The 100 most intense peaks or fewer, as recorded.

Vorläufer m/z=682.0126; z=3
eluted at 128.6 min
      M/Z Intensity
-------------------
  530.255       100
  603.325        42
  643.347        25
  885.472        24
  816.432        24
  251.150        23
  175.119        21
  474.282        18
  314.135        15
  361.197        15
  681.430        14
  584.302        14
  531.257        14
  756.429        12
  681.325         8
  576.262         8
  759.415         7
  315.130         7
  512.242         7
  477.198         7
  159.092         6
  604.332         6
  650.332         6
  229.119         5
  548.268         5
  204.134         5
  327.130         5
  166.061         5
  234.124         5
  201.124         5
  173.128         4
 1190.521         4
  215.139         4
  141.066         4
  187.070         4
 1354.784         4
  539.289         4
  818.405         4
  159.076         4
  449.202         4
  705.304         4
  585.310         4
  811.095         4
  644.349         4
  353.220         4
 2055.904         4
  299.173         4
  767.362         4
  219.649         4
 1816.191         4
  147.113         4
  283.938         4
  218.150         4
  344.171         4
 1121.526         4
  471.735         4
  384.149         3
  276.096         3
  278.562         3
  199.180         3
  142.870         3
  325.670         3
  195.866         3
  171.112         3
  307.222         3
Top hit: GEQGLVPTDYVEILPNDGK (prob. 99%)
Modifications: none
Molecular formula: C90H142N22O32
Monoisotopic mass: 2043.0161 Da
Matched intensity: 46%
Bond coverage: 9 of 18
Protein match: Sorting nexin-9 (Snx9, Q91VH2)
Species: Mus musculus
Measured neutral mass: 2043.016 Da
Residues whose order the peaks leave open: G1-E2, G4-V6, P7-V11, P15-D17
Matched peaks: y1 = 147.113, a2 = 159.076, b2 = 187.070, y2 = 204.134, internal-QGL = 299.173, internal-PTD = 314.135, b3 = 315.130, internal-PND = 327.130, internal-PNDG = 384.149, internal-PTDY = 477.198, y5-H2O = 512.242, y5 = 530.255, y5 M+1 = 531.257, internal-PTDYV = 576.262, b6 = 584.302, b6 M+1 = 585.310, y6 = 643.347, y6 M+1 = 644.349, internal-PTDYVE = 705.304, y7 = 756.429, y8 = 885.472

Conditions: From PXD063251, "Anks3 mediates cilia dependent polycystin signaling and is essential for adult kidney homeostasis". The analysed material came from Mus musculus. Sample conditions: strain: Pkd1 flox/flox; Pax8rtTA; TetOCre; material: primary kidney cell culture; extract: anti-Anks3 immunoprecipitate, 75 kDa gel band. Peptides were generated by digestion with trypsin. The spectra were recorded on Q Exactive Plus.